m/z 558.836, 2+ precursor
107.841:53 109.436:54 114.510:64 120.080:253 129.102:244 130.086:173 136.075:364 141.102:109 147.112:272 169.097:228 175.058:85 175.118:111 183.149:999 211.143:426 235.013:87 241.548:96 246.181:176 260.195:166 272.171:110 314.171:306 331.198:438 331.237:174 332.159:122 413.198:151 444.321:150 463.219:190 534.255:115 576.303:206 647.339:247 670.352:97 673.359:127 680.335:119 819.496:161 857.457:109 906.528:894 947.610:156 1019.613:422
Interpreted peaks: [(147.112, "y1 +K"), (260.195, "y2 +L"), (331.237, "y3 +A"), (444.321, "y4 +L"), (819.496, "y7 +DFI"), (906.528, "y8 +S"), (1019.613, "y9 +L"), (211.143, "b2 +PL"), (413.198, "b4 +SD"), (673.359, "b6 +FI"), (129.102, "y1-H2O"), (130.086, "y1-NH3"), (183.149, "a2"), (463.219, "internal LSDF"), (120.080, "imm F")]
Putative peptide: PLSDFILALK
Confidence in the match: 99%
Other possibilities: none
Formula: C54H89N11O14 | Explained intensity: 58% | Bond coverage: 8 of 9

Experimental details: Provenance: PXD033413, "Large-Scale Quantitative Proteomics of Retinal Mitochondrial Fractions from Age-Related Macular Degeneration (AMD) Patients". Species: Homo sapiens. Conditions of this sample: material: retinal pigment epithelium, organelle-enriched fraction; clinical group: no AMD (Minnesota Grading System stage 1). enzyme=trypsin. For these measurements the instrument was Orbitrap Fusion Lumos.